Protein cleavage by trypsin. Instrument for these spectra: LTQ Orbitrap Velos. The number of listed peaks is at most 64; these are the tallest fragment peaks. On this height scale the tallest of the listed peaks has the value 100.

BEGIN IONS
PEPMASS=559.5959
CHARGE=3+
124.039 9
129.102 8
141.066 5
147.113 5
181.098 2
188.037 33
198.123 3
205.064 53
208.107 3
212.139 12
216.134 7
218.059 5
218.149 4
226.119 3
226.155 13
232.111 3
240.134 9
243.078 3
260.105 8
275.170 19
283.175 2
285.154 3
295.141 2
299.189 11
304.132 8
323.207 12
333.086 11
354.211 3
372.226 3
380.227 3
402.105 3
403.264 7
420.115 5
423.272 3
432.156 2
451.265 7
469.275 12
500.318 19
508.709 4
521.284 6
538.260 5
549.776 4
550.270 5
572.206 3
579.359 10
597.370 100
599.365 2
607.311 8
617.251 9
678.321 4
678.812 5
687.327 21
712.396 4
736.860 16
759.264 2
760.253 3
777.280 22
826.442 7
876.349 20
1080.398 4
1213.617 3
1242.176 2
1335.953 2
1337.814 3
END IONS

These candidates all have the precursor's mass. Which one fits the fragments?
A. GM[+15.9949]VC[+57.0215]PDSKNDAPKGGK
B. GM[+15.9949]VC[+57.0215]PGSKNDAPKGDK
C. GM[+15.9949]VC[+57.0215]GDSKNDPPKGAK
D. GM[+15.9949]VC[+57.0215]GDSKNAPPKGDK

Option C. Count of matched b and y ions: 7 for A, 7 for B, 17 for C and 10 for D.

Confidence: very strong, 99%
Annotation:
147.113  y1
218.149  y2
275.170  y3
403.264  y4
500.318  y5
597.370  y6
299.189  y6^2
712.396  y7
826.442  y8
521.284  y10^2
1213.617  y12
607.311  y12^2
687.327  y13^2
736.860  y14^2
205.064  b2
304.132  b3
1080.398  b10
129.102  y1-H2O
678.321  y13-H2O^2
678.812  y13-NH3^2
141.066  b2-CH4SO
240.134  b3-CH4SO
538.260  precursor-CH4SO^3
198.123  int. SK-H2O
216.134  int. SK
218.059  int. C[+57.0215]G
226.155  int. PK
232.111  int. VC[+57.0215]-CO
260.105  int. VC[+57.0215]
283.175  int. PKG
323.207  int. PPK
333.086  int. C[+57.0215]GD
354.211  int. PKGA
380.227  int. PPKG
420.115  int. C[+57.0215]GDS
432.156  int. VC[+57.0215]GD
451.265  int. PPKGA